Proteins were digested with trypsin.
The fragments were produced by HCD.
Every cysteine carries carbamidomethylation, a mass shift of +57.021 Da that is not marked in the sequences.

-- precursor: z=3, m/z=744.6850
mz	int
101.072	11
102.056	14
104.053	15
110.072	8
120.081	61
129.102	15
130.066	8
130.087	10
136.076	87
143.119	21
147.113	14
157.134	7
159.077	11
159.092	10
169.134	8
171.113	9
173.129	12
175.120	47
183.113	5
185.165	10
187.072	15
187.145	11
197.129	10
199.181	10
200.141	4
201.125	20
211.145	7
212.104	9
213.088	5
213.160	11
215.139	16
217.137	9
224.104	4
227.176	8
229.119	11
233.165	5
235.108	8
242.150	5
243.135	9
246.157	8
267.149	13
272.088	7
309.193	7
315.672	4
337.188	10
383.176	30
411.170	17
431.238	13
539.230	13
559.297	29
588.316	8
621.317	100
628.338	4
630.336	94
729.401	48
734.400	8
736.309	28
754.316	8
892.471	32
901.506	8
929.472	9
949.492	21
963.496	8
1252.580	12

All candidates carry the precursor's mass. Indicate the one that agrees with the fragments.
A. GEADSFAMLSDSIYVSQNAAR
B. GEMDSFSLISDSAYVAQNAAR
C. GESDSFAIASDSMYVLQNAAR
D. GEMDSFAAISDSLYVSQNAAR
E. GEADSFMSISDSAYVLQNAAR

The peptide is GEMDSFSLISDSAYVAQNAAR (B). b and y ion matches: 5 for A, 10 for B, 5 for C, 5 for D and 5 for E.

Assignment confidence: 99%
Identified fragments: 175.120: y1; 246.157: y2; 431.238: y4; 559.297: y5; 630.336: y6; 315.672: y6(2+); 729.401: y7; 892.471: y8; 963.496: y9; 187.072: b2; 159.077: a2; 143.119: internal VA-CO; 171.113: internal VA; 173.129: internal SL-CO; 183.113: internal SL-H2O; 199.181: internal LI-CO; 201.125: internal SL; 227.176: internal LI; 235.108: internal SF; 101.072: immonium Q; 102.056: immonium E; 104.053: immonium M; 120.081: immonium F; 136.076: immonium Y